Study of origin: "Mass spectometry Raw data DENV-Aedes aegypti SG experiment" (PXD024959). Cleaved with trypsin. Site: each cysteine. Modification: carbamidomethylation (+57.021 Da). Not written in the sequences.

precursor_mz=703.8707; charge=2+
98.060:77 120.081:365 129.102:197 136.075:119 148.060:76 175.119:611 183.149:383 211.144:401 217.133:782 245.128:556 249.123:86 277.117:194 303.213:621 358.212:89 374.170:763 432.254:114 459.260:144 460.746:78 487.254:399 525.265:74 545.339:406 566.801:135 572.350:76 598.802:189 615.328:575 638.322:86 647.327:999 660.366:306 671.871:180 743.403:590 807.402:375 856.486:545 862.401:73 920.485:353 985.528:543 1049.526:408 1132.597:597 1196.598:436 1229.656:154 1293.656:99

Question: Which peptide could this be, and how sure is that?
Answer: IPFEIM[Oxidation]DLEKR 99%

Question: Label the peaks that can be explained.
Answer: 120.081 -> imm. F, 175.119 -> y1, 183.149 -> a2, 211.144 -> b2, 217.133 -> int(PF-CO), 245.128 -> int(PF), 249.123 -> int(FE-CO), 277.117 -> int(FE), 303.213 -> y2, 358.212 -> b3, 374.170 -> int(PFE), 432.254 -> y3, 459.260 -> a4, 460.746 -> y7 2+, 487.254 -> b4, 525.265 -> y8 2+, 545.339 -> y4, 566.801 -> y9-CH4SO 2+, 598.802 -> y9 2+, 615.328 -> y10-CH4SO 2+, 638.322 -> y10-H2O 2+, 647.327 -> y10 2+, 660.366 -> y5, 671.871 -> p-CH4SO 2+, 743.403 -> y6-CH4SO, 807.402 -> y6, 856.486 -> y7-CH4SO, 862.401 -> b7, 920.485 -> y7, 985.528 -> y8-CH4SO, 1049.526 -> y8, 1132.597 -> y9-CH4SO, 1196.598 -> y9, 1229.656 -> y10-CH4SO, 1293.656 -> y10